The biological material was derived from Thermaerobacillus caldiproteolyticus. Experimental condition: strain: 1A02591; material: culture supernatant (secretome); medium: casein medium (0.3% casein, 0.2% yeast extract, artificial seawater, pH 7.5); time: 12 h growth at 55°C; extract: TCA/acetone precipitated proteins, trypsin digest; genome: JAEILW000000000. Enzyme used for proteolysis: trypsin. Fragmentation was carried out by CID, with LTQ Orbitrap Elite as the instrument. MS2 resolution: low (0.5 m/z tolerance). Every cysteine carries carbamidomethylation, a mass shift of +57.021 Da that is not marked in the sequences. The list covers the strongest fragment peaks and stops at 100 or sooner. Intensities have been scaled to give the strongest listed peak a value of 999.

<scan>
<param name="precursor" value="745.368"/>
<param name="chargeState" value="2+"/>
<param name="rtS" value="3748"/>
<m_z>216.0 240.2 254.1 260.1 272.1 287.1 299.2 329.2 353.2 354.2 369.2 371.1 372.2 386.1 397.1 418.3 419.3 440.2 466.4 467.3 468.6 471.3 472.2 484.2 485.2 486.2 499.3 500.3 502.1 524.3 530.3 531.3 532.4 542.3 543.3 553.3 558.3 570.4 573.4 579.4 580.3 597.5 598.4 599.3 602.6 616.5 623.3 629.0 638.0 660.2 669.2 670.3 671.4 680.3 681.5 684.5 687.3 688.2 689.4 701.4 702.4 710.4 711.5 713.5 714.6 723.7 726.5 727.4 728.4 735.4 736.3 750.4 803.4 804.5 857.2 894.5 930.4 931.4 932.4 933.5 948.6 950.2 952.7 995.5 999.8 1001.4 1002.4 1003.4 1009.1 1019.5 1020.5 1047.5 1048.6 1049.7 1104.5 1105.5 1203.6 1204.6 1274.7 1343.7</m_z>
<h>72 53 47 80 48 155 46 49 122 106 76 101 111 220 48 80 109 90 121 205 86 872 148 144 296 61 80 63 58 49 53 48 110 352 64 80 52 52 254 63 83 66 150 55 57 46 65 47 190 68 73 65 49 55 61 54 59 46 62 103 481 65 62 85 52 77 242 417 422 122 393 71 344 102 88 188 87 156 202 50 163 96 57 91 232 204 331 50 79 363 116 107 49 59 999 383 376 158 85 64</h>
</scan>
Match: NTAVGDEGGFAPNLK
Est. probability: 99%
Lower-ranked matches: none found
Elemental formula: C64H100N18O23; Share of listed intensity explained: 51%; Measured neutral mass: 1488.721 Da; Specificity: one end was not made by the enzyme
Fragment assignments: b2+ (216.0) | y2+ (260.1) | b3+ (287.1) | b4-NH3+ (369.2) | b4+ (386.1) | y4+ (471.3) | y4+ isotope (472.2) | a6+ (530.3) | y5+ (542.3) | y5+ isotope (543.3) | b6+ (558.3) | y13++ (638.0) | b7-H2O+ (669.2) | b7+ (687.3) | y6+ (689.4) | parent-H2O++ (736.3) | y8+ (803.4) | y8+ isotope (804.5) | b10-H2O+ (930.4) | b10-NH3+ (931.4) | y9+ (932.4) | y9+ isotope (933.5) | b11-H2O+ (1001.4) | b11-NH3+ (1002.4) | b11-NH3+ isotope (1003.4) | b11+ (1019.5) | b11+ isotope (1020.5) | y10+ (1047.5) | y10+ isotope (1048.6) | y11+ (1104.5) | y11+ isotope (1105.5) | y12+ (1203.6) | y12+ isotope (1204.6) | y13+ (1274.7) | b14+ (1343.7)